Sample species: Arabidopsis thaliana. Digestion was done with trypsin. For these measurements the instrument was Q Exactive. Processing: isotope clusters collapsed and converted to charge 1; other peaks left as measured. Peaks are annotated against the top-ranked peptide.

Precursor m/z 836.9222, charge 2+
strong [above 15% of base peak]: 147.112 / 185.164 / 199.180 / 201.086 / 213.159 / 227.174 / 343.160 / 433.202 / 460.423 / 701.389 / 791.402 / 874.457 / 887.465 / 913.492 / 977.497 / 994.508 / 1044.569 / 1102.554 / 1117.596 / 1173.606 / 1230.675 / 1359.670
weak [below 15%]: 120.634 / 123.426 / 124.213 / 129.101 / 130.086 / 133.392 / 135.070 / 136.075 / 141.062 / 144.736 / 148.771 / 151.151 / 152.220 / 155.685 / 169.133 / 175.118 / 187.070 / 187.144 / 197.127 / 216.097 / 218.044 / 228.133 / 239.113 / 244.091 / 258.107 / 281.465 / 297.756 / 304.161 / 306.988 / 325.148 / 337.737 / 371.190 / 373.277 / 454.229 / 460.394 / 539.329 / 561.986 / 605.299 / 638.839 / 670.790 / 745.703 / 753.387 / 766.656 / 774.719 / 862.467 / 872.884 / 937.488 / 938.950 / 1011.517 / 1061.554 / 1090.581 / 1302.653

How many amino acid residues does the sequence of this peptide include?
Peptide length = 15 residues.

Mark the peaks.
874.457 y7 | 1044.569 y9 | 1359.670 y12 | 201.086 b2 | 1173.606 y10 | 433.202 y3 | 1302.653 y11 | 175.118 y1 | 371.190 b4 | 304.161 y2

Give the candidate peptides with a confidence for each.
AEIGEEGISQLIEER
How sure: 0.99
Competing matches: none found

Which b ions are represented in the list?
b2 and b4.